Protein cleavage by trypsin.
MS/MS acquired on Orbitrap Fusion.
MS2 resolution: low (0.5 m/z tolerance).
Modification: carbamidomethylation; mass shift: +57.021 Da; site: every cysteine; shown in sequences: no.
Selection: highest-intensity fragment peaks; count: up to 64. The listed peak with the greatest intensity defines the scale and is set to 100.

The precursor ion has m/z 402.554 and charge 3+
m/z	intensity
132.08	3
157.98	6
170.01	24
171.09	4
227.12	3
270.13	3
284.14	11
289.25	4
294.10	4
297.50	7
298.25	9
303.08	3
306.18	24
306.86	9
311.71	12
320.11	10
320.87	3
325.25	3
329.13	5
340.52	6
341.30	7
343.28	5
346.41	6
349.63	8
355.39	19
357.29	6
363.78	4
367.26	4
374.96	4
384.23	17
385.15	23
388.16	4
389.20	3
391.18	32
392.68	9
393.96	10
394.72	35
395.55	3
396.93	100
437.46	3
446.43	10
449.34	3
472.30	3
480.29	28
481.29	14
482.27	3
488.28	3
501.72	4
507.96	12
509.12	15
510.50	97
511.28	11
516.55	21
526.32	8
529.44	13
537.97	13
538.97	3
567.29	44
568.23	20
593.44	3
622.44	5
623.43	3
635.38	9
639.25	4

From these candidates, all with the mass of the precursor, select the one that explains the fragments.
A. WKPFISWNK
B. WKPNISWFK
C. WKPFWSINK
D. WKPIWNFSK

Option B. Per candidate, the matched b and y ions number 3 for A, 12 for B, 3 for C and 4 for D.

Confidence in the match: 99%
Ions assigned: 396.93 = p-H2O+++; 510.50 = y8++; 567.29 = y4; 480.29 = y3; 568.23 = y4 13C; 384.23 = a3; 284.14 = y4++; 320.11 = b5++; 446.43 = y7++; 298.25 = b2-NH3; 526.32 = b4; 639.25 = b5; 294.10 = y2